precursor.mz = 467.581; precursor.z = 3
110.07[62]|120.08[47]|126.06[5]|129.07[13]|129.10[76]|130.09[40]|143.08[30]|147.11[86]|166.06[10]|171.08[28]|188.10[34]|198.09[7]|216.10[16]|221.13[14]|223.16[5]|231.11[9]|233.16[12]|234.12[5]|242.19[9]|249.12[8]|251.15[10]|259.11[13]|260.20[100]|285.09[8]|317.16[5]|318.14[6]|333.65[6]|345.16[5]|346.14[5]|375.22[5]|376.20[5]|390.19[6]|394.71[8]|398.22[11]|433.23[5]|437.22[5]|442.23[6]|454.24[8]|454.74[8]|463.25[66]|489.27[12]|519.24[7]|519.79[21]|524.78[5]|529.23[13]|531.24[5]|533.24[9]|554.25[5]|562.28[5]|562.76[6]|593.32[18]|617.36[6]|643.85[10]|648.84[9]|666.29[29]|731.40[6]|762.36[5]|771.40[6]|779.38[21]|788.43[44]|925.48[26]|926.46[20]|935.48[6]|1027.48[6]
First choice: NTFIHGNKNDIK
Certainty: 0.99
Mods: none | Chemical formula: C61H97N19O19 | Calculated mass: 1399.7208 Da | Intensity explained: 72% | Bond coverage: 11 of 11 | Precursor neutral mass: 1399.721 Da | Residues the ladder does not order: none
Interpreted peaks:
y1 147.11
y2 260.20
y3 375.22
y4 489.27
y5 617.36
y6 731.40
y7 788.43
y7++ 394.71
y8 925.48
y8++ 463.25
y9++ 519.79
y10++ 593.32
y11++ 643.85
b2 216.10
y1-H2O 129.10
y1-NH3 130.09
y2-H2O 242.19
y7-NH3 771.40
y8-H2O++ 454.24
y8-NH3++ 454.74
b2-H2O 198.09
b3-H2O 345.16
b3-NH3 346.14
b10-NH3++ 562.76
a2 188.10
int TF-CO 221.13
int IH-CO 223.16
int TF-H2O 231.11
int TF 249.12
int IH 251.15
int FIH 398.22
int HGNK 437.22
immonium H 110.07
immonium F 120.08

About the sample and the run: The proteins had been digested by trypsin. Measured on Orbitrap Exploris 480.